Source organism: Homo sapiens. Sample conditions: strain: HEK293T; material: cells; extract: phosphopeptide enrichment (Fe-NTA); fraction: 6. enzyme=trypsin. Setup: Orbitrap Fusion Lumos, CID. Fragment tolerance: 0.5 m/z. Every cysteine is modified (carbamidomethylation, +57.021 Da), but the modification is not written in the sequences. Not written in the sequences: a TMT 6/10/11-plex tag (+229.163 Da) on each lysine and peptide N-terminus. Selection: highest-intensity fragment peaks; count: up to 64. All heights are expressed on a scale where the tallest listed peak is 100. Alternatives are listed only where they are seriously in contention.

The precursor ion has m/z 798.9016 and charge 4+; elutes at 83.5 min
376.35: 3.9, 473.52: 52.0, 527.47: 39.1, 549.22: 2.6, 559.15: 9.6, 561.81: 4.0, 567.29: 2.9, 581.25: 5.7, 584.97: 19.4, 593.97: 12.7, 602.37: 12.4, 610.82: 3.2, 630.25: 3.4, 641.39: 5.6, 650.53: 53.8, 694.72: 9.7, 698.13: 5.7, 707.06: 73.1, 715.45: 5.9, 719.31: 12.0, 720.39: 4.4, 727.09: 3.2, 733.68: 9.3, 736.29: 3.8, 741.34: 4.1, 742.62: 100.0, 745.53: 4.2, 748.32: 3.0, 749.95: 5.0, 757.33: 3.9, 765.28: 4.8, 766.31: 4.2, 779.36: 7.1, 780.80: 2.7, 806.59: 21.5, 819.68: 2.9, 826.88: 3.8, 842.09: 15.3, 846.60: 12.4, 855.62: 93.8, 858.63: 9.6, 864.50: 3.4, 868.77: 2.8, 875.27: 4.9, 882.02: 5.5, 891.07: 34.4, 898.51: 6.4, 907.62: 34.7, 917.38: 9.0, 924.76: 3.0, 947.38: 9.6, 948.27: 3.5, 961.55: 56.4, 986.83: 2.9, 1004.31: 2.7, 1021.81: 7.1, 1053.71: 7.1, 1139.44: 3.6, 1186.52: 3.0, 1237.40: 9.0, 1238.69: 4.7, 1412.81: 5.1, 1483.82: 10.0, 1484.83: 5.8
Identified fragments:
* 376.35 = y(1) +K
* 473.52 = y(2) +P
* 602.37 = y(3) +E
* 715.45 = y(4) +L
* 1053.71 = y(8)
* 527.47 = y(8)^2+
* 610.82 = y(9)^2+ +S(ph)
* 694.72 = y(11)^2+ +PA
* 855.62 = y(14)^2+ +PGS(ph)
* 891.07 = y(15)^2+ +A
* 947.38 = y(16)^2+ +L
* 1004.31 = y(17)^2+ +I
* 1237.40 = y(22)^2+
* 719.31 = b(5)
* 917.38 = b(7) +PT
* 1186.52 = b(10) +PTA
* 593.97 = b(10)^2+
* 650.53 = b(11)^2+ +I
* 1412.81 = b(12) +L
* 707.06 = b(12)^2+
* 1483.82 = b(13) +A
* 742.62 = b(13)^2+
* 819.68 = b(15)^2+ +PG
* 561.81 = y(9)-98^2+
* 846.60 = y(14)-18^2+
* 842.09 = y(15)-98^2+
* 898.51 = y(16)-98^2+
* 733.68 = b(13)-18^2+
* 806.59 = y(14)-98^2+ or y(13)^2+
* 720.39 = b(5) iso1
* 1484.83 = b(13) iso1
Candidate peptides:
1) ADTTTPTPTAILAPGS(ph)PAS(ph)PPGSLEPK	very likely, 85%
2) ADTTTPTPTAILAPGS(ph)PASPPGS(ph)LEPK	long shot, 10%
The peaks do not settle the modification site.
Calculated monoisotopic mass: 3191.5810 Da
Backbone bonds with an ion: 14 of 26
Source protein: Bromodomain-containing protein 2 (BRD2, P25440)
Position in protein: 283-309
Organism: Homo sapiens